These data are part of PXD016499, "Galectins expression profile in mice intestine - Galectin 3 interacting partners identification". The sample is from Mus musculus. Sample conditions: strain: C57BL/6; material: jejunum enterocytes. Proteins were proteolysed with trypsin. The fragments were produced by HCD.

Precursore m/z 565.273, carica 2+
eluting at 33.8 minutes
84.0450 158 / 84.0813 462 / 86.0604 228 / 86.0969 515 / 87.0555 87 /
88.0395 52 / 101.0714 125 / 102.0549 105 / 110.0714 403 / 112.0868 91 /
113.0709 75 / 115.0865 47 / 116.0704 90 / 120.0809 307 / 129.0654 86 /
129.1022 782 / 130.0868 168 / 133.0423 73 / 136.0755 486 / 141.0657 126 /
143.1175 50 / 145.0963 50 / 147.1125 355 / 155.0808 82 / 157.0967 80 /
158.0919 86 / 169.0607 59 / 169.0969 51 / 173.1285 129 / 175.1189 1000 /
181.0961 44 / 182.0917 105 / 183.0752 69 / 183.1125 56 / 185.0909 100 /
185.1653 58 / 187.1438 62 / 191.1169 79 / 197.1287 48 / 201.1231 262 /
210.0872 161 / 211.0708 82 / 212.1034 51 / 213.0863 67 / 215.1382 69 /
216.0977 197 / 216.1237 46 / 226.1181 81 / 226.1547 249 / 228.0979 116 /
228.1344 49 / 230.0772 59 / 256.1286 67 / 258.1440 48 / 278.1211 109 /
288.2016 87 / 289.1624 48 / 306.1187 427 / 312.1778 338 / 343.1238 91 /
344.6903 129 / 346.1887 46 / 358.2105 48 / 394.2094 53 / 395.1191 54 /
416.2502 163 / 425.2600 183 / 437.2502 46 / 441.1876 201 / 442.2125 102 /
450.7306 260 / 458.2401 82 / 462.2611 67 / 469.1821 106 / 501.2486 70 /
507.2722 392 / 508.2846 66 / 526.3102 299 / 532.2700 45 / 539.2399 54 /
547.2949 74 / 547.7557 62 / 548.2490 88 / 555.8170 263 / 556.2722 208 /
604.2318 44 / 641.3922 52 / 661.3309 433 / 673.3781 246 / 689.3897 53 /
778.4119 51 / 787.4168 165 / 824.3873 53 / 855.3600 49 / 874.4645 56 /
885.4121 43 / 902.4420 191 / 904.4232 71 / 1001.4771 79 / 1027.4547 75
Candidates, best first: {"(+42.01)-ANDNFTIHR": 0.80}
Neutral mass: 1128.531 Da
Fragment annotation: 86.06 a1; 86.10 immonium L/I; 87.06 immonium N; 88.04 immonium D; 110.07 immonium H; 112.09 immonium R-NH3; 120.08 immonium F; 158.09 y1-NH3; 175.12 y1; 210.09 b2-H2O; 211.07 b2-NH3; 228.10 b2; 312.18 y2; 343.12 b3; 394.21 y6^2; 425.26 y3; 526.31 y4; 556.27 parent-H2O^2; 604.23 b5; 673.38 y5; 787.42 y6; 885.41 y7-NH3; 902.44 y7